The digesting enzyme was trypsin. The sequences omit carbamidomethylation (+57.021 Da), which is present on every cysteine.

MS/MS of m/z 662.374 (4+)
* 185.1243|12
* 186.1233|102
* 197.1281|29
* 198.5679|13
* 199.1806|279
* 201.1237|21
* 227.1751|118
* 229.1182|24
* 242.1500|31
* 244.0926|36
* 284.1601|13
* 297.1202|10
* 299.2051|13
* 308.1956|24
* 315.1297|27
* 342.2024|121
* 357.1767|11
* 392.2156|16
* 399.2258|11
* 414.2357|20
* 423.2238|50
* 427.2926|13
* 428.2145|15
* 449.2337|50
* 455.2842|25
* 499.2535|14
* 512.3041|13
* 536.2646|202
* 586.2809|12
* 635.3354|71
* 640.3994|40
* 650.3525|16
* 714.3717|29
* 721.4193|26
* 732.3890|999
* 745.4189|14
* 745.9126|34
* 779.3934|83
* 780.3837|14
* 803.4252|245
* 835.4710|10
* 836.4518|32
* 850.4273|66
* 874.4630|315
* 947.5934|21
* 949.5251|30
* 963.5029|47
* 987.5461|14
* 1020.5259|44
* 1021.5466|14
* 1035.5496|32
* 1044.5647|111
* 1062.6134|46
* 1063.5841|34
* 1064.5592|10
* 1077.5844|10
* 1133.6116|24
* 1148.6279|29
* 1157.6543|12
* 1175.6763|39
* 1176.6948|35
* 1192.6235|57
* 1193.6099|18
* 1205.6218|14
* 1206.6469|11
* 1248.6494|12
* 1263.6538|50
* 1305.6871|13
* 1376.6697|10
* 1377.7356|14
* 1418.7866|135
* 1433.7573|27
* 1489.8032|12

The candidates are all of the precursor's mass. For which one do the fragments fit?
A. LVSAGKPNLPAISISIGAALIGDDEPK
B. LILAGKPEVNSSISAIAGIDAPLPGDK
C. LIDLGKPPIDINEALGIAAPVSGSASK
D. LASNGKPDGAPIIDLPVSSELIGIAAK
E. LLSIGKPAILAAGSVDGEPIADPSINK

C. b and y ions that find a matching peak: 0 for A, 1 for B, 20 for C, 0 for D and 2 for E.

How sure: confident, 99%
Annotation: GK internal at 186.1233, PV internal at 197.1281, a2 at 199.1806, ID-CO internal at 201.1237, b2 at 227.1751, ID internal at 229.1182, ALG internal at 242.1500, NE internal at 244.0926, PVS internal at 284.1601, NEA-H2O internal at 297.1202, LGK internal at 299.2051, PPI internal at 308.1956, NEA internal at 315.1297, b3 at 342.2024, INE internal at 357.1767, y4 at 392.2156, IDLG internal at 399.2258, DLGK internal at 414.2357, PPID internal at 423.2238, a4 at 427.2926, INEA internal at 428.2145, y5 at 449.2337, b4 at 455.2842, PVSGSA internal at 499.2535, b5 at 512.3041, y6 at 536.2646, y7 at 635.3354, b6 at 640.3994, PPIDIN internal at 650.3525, y8-H2O at 714.3717, y8 at 732.3890, b14^2+ at 745.4189, y9 at 803.4252, y10 at 874.4630, b9 at 947.5934, b19-NH3^2+ at 949.5251, y11 at 987.5461, y12 at 1044.5647, b10 at 1062.6134, y13 at 1157.6543, b13 at 1418.7866, b14 at 1489.8032